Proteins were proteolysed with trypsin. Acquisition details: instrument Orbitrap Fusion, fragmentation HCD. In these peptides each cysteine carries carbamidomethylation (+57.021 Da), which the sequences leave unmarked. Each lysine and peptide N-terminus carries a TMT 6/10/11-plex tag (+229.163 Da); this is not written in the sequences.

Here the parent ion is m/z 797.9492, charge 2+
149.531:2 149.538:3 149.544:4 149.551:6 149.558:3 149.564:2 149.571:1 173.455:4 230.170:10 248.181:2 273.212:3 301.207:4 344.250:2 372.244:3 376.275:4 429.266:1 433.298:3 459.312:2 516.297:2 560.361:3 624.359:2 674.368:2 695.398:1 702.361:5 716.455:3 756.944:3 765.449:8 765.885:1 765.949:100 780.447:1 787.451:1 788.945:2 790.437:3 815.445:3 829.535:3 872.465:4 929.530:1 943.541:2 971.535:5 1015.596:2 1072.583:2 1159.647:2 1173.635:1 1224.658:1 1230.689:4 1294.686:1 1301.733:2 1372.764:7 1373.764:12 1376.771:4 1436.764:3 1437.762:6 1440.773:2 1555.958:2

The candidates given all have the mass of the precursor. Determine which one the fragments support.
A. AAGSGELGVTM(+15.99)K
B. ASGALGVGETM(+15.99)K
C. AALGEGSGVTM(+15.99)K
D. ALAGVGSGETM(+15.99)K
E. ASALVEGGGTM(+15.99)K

A; AAGSGELGVTM(+15.99)K. Matched ions (b and y): 13 for A, 7 for B, 10 for C, 6 for D and 6 for E.

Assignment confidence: firm
Annotation:
230.170: whole tag
273.212: a1
301.207: b1
344.250: a2
372.244: b2
376.275: y1
429.266: b3
459.312: y2-CH4SO
516.297: b4
560.361: y3-CH4SO
624.359: y3
674.368: a6
702.361: b6
765.949: precursor-CH4SO(2+)
780.447: y5
787.451: a7
788.945: precursor-H2O(2+)
815.445: b7
829.535: y6-CH4SO
872.465: b8
943.541: a9
971.535: b9
1015.596: y8-CH4SO
1072.583: b10
1159.647: y10-CH4SO
1230.689: y11-CH4SO
1294.686: y11